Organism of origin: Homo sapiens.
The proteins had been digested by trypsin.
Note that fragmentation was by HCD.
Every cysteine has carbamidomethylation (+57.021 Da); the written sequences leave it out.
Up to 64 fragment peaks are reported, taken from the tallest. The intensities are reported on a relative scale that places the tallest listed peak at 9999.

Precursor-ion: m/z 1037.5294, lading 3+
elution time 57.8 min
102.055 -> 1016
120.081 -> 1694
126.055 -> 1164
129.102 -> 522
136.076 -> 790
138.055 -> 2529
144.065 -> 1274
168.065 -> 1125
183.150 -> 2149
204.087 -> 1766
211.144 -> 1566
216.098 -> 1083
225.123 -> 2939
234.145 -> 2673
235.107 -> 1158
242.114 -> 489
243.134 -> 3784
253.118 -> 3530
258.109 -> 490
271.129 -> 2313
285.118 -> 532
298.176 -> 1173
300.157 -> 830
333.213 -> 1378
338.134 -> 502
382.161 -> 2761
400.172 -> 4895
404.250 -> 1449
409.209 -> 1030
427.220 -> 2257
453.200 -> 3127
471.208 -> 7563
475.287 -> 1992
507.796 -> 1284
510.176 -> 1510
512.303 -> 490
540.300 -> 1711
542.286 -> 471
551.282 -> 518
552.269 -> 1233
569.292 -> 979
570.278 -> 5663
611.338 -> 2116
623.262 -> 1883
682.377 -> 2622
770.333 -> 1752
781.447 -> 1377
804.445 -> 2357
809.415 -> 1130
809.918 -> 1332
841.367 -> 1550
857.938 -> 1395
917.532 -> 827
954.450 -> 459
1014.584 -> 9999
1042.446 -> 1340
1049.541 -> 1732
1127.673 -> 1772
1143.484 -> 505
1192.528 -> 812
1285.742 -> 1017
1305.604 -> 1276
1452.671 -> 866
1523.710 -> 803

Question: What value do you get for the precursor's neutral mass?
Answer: Result 3109.566 Da; calc: (m/z − 1.00728) × 3.

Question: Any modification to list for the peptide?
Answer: Reportable modification: yes; acetylation on the N-terminus.

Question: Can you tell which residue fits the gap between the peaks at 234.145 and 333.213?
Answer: Taking the difference yields 99.068, in agreement with valine (V), residue mass 99.068.

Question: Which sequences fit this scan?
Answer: (ac)-EVEAVIPDHCIFASNTSALPISEIAAVSK (99%)

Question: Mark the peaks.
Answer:
* 1014.58 = y10
* 471.21 = b4
* 570.28 = b5
* 400.17 = b3
* 243.13 = a2
* 253.12 = b2-H2O
* 453.20 = b4-H2O
* 382.16 = b3-H2O
* 234.15 = y2
* 804.45 = y8
* 271.13 = b2
* 427.22 = int PISE
* 183.15 = int IP-CO
* 611.34 = int PISEIA
* 475.29 = y5
* 623.26 = int PDHCI
* 1127.67 = y11
* 770.33 = int PDHCIF
* 540.30 = int PISEI
* 120.08 = immonium F
* 211.14 = int IP
* 510.18 = int PDHC
* 404.25 = y4
* 333.21 = y3
* 507.80 = y10 2+
* 1305.60 = b11
* 144.07 = a1
* 552.27 = b5-H2O
* 298.18 = int PIS
* 216.10 = int NT
* 1285.74 = y13
* 102.06 = immonium E
* 1452.67 = b12
* 300.16 = int VEA
* 917.53 = y9
* 1192.53 = b10
* 1523.71 = b13
* 129.10 = y1-H2O
* 542.29 = a5

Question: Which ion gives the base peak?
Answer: The ion y10 accounts for m/z 1014.584: the last 10 residues (PISEIAAVSK), charge 1+.

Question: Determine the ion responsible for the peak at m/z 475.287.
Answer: That's y5 at m/z 475.287, in other words the last 5 residues (AAVSK), charge 1+.